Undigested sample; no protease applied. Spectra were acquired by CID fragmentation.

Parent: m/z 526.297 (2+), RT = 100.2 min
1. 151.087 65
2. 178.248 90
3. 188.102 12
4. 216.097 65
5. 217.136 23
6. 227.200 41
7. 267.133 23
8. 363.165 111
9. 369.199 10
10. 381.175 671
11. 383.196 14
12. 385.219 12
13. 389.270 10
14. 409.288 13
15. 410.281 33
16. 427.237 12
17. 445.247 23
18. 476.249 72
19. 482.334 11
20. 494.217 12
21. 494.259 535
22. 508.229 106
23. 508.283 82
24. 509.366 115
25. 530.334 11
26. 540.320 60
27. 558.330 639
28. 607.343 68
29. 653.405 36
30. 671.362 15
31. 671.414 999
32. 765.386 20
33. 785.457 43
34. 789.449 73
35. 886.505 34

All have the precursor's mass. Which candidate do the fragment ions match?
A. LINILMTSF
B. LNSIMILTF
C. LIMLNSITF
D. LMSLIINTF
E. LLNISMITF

Answer: D

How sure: almost certain
What each peak is: 267.13 y2, 381.18 y3, 494.26 y4, 607.34 y5, 445.25 b4, 558.33 b5, 671.41 b6, 785.46 b7, 886.51 b8, 363.17 y3-H2O, 476.25 y4-H2O, 789.45 y7-H2O, 427.24 b4-H2O, 540.32 b5-H2O, 653.41 b6-H2O, 217.14 a2, 530.33 a5, 188.10 int. NT-CO, 216.10 int. NT